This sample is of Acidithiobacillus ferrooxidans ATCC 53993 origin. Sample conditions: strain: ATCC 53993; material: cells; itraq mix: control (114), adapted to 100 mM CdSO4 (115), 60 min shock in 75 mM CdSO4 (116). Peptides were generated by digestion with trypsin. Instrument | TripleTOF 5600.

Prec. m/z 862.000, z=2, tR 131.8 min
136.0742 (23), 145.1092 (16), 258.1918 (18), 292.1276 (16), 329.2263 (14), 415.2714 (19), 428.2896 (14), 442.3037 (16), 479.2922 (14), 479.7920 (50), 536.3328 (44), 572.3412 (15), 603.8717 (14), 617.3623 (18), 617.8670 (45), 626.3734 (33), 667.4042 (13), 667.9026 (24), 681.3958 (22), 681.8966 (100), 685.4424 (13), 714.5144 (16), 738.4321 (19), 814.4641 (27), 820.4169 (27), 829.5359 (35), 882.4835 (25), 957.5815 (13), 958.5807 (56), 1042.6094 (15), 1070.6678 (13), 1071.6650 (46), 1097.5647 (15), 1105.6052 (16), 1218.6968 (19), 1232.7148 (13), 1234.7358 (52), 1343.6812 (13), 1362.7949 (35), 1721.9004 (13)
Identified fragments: 136.0742 is immonium Y, 145.1092 is tag ion, 258.1918 is b1, 292.1276 is int YQ, 329.2263 is b2, 479.7920 is b6^2, 536.3328 is b7^2, 617.8670 is b8^2, 681.8966 is b9^2, 714.5144 is b4, 738.4321 is b10^2, 829.5359 is b5, 958.5807 is b6, 1071.6650 is b7, 1234.7358 is b8, 1362.7949 is b9
Likeliest peptide: (itraq4)-LALK(itraq4)DEIYQIASA
ID confidence: 99%
PTMs: an iTRAQ 4-plex tag on the N-terminus and an iTRAQ 4-plex tag on K4
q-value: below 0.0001
Protein's organism: Acidithiobacillus ferrooxidans